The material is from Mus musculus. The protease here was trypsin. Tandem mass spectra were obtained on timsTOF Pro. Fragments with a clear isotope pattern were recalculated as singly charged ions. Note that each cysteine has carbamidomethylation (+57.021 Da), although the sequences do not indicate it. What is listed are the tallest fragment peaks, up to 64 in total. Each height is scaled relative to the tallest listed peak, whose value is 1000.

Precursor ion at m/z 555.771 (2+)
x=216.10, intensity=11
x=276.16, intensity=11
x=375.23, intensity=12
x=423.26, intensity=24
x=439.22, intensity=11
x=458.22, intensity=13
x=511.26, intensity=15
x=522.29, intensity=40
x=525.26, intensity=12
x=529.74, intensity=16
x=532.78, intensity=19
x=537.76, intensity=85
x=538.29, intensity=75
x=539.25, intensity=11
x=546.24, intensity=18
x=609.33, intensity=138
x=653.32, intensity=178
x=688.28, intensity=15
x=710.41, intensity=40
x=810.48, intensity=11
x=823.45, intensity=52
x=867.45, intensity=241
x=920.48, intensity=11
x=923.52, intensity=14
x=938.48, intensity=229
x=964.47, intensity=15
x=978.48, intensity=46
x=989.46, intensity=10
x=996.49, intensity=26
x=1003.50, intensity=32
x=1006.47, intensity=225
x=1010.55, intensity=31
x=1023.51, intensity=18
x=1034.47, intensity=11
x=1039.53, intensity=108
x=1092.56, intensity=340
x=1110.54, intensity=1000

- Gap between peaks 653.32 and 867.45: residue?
  Spacing 214.13 -> lysine (K) with hydroxyisobutyrylation, residue mass 214.13.

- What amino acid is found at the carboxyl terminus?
  Lysine, K.

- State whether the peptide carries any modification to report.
  Yes, the following: hydroxyisobutyrylation on K3.

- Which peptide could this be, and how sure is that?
  - NEK(hib)DDLYK (prob. 90%)

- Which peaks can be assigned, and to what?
  a2 (216.10); y3 (423.26); b3 (458.22); y4 (538.29); y5 (653.32); b5 (688.28); y6 (867.45); y7-H2O (978.48); y7 (996.49)